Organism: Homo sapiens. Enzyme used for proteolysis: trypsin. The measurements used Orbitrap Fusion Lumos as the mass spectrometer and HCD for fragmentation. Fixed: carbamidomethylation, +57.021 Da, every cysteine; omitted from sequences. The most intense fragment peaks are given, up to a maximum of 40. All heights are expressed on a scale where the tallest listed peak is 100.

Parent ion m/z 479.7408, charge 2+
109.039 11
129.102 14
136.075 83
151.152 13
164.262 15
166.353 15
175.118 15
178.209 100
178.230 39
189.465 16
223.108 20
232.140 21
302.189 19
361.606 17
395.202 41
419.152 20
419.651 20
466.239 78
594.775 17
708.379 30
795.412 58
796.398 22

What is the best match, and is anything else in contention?
1. YSK(+114.04)AYGR - firm, 99%

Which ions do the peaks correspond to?
* 136.075 = imm Y
* 175.118 = y1
* 223.108 = a2
* 232.140 = y2
* 395.202 = y3
* 466.239 = y4
* 708.379 = y5
* 795.412 = y6

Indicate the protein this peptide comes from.
Small glutamine-rich tetratricopeptide repeat-containing protein beta (SGTB, Q96EQ0), residues 152 to 158; the same sequence is also encoded elsewhere (other genes: 1).

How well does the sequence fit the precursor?
Expected m/z 479.7407; deviation +0.2 ppm.

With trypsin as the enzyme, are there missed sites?
No site was missed.

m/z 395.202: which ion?
The ion y3 accounts for m/z 395.202: the last 3 residues (YGR), charge 1+.